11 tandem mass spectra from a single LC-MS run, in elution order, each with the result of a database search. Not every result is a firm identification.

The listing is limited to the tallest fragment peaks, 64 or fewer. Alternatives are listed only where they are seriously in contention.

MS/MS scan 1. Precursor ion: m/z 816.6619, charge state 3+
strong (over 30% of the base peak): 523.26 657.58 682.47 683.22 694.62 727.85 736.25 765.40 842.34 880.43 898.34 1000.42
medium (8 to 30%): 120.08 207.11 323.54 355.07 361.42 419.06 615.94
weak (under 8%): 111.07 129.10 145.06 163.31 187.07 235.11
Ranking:
1. FSSGAGEEEGDEEDEDGGKGYQR (0.60)
Observed mass: 2446.964 Da
Interpreted peaks:
765.40: y7
898.34: y16-NH3++
880.43: y8
842.34: y15++
523.26: y4
207.11: a2
120.08: Imm-F
235.11: b2

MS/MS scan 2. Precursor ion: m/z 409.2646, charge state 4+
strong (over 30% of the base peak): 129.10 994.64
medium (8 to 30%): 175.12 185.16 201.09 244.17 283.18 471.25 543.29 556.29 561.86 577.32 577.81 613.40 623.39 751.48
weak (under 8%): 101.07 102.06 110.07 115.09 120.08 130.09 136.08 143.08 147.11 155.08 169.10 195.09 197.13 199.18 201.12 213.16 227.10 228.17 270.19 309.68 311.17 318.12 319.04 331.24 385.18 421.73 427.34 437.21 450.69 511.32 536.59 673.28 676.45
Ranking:
1. IVAEVKPGKVAGLKPK (0.90)
Observed mass: 1633.029 Da
Interpreted peaks:
994.64: y10
129.10: y1-H2O
613.40: y6
244.17: y2
185.16: a2
201.09: internal-AE
283.18: internal-KPG
147.11: y1
130.09: y1-NH3
511.32: b10++
213.16: b2
228.17: internal-VK
155.08: internal-PG
102.06: Imm-E

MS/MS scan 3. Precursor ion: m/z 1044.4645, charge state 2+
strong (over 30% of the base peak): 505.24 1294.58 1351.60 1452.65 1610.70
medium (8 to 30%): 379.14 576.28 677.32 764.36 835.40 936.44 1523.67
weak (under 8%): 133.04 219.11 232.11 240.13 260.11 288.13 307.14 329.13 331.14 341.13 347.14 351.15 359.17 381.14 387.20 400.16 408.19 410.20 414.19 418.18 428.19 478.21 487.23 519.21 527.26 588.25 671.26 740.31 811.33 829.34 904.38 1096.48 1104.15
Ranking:
1. FAC(cam)VSATGPTC(cam)TASTAPTC(cam)K (0.99)
Observed mass: 2086.914 Da
Interpreted peaks:
1351.60: y13
1294.58: y12
1452.65: y14
505.24: y4
764.36: y7
576.28: y5
379.14: b3
1523.67: y15
835.40: y8
677.32: y6
936.44: y9
1096.48: y10
307.14: y2
487.23: y4-H2O
133.04: Imm-C(cam)
347.14: internal-C(cam)VS
418.18: internal-AC(cam)VS
478.21: b4
232.11: internal-C(cam)V-CO
408.19: y3
329.13: internal-C(cam)VS-H2O
331.14: internal-AC(cam)V
219.11: b2
260.11: internal-C(cam)V
351.15: a3

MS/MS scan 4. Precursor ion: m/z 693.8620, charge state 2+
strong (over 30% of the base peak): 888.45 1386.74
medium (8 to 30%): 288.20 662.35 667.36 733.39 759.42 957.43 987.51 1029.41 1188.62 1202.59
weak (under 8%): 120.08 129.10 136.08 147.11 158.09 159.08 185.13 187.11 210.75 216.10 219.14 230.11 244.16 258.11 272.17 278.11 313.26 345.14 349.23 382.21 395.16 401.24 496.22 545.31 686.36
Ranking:
1. AINTVFNHSDLR (0.90)
Observed mass: 1385.709 Da
Interpreted peaks:
888.45: y7
1202.59: y10
987.51: y8
288.20: y2
382.21: b4-H2O
185.13: b2
120.08: Imm-F
158.09: y1-NH3

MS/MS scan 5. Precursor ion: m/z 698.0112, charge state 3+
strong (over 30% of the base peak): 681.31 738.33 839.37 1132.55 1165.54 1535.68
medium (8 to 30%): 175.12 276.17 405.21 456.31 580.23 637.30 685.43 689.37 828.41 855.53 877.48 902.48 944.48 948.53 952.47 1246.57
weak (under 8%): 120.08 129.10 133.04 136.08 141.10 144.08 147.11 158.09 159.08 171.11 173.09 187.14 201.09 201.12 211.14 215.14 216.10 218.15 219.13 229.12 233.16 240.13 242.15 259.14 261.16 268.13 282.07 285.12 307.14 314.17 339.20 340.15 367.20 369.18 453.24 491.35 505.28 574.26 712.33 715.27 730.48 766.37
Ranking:
1. AELSGAGIEVPASATGGSSSSTR (0.90)
Observed mass: 2091.012 Da
Interpreted peaks:
1165.54: y13
738.33: y8
839.37: y9
681.31: y7
276.17: y2
828.41: b9
175.12: y1
574.26: y13-H2O++
201.09: b2
259.14: y2-NH3
242.15: internal-AGI
314.17: b3
173.09: a2
201.12: internal-LS
171.11: internal-GI
159.08: internal-AS
229.12: internal-EV
216.10: internal-SGA
158.09: y1-NH3

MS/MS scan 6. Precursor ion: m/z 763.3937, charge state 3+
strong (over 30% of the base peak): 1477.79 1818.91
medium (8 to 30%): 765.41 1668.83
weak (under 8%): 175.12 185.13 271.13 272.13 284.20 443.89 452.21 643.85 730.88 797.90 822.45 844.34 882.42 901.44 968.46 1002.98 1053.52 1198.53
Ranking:
1. IAVADPEDPAGRPLPGGGASGLDR (0.60)
Observed mass: 2287.159 Da
Interpreted peaks:
1477.79: y16
1818.91: y19
1002.98: y21++
901.44: y19-NH3++
730.88: y16-NH3++
185.13: b2
175.12: y1
284.20: b3

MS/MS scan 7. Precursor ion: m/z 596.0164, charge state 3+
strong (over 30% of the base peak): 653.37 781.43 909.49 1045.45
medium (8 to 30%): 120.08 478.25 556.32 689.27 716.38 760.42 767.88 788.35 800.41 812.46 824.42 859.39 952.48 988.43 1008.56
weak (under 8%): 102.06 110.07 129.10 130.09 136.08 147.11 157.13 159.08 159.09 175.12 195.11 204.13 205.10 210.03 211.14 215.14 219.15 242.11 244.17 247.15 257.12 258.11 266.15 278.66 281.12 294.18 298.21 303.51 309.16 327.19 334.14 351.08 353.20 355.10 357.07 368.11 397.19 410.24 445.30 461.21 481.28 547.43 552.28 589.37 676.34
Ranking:
1. AILAAGPLAVQQPPAAAAR (0.90)
Observed mass: 1785.027 Da
Interpreted peaks:
653.37: y7
781.43: y8
909.49: y9
1008.56: y10
556.32: y6
175.12: y1
327.19: y7++
157.13: a2
298.21: b3
278.66: y6++
266.15: internal-PPA

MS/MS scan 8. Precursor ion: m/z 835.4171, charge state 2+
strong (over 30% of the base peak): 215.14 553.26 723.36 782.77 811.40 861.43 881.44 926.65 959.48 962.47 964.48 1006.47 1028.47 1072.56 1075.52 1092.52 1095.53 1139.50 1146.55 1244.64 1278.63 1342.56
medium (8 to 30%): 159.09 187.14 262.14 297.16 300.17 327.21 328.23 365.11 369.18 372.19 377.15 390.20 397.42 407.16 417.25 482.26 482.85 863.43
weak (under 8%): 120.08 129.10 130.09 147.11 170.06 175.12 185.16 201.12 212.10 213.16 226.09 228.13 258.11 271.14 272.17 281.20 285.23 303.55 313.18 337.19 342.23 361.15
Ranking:
1. TLIWQM(ox)ASGLYQDK (0.99)
Observed mass: 1668.820 Da
Interpreted peaks:
881.44: y8
1139.50: y10-NH3
964.48: y9-CH4SO
1028.47: y9
553.26: y4
215.14: b2
723.36: y6
863.43: y8-H2O
187.14: a2
372.19: y3-H2O
159.09: Imm-W
390.20: y3
407.16: internal-YQD
262.14: y2
328.23: b3
147.11: y1
129.10: y1-H2O
130.09: y1-NH3

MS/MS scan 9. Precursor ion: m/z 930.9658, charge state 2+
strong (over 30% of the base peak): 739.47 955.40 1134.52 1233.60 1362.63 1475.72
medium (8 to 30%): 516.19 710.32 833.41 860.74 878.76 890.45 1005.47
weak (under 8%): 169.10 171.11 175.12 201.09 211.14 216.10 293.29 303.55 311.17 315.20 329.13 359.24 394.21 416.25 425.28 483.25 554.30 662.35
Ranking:
1. GLSQLEVEDEVTSDLAR (0.99)
Observed mass: 1859.917 Da
Interpreted peaks:
1362.63: y12
1134.52: y10
1233.60: y11
1475.72: y13
890.45: y8
1005.47: y9
662.35: y6
216.10: internal-SQ
359.24: y3
171.11: b2
175.12: y1
Probably mixed in: AGEEEPAEAAPAAATAAVGAGSAVPLITPAK/3 at m/z 930.15, with y3 315.20, y4 416.25, b5 516.19, y7 739.47, b10 955.40

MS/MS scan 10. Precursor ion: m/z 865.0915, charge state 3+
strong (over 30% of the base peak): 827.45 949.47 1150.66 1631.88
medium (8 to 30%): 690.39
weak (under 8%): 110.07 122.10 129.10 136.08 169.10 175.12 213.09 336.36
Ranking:
1. TEDPDLPAYYYDPLIHPIAAYR (0.60)
Observed mass: 2592.253 Da
Interpreted peaks:
1150.66: y10
827.45: y7
690.39: y6
213.09: b2-H2O
169.10: internal-PA
175.12: y1
136.08: Imm-Y
110.07: Imm-H

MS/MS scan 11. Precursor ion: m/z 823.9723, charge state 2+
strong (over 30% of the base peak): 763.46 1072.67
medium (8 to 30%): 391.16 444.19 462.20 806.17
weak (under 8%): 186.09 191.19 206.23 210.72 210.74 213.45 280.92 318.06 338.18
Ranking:
1. (ac)-SGFGALPVLPALHGIR (0.90)
Observed mass: 1645.930 Da
Interpreted peaks:
1072.67: y10
763.46: y7
391.16: b4
462.20: b5
444.19: b5-H2O

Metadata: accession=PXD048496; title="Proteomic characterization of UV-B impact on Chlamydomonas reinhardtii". The sample was sourced from Chlamydomonas reinhardtii. Experimental condition: material: cells, membrane-enriched pellet; treatment: control (UV-B blocked); time: 16 h; medium: High Salt Medium. Proteolysis: trypsin. Spectra were acquired on Q Exactive HF.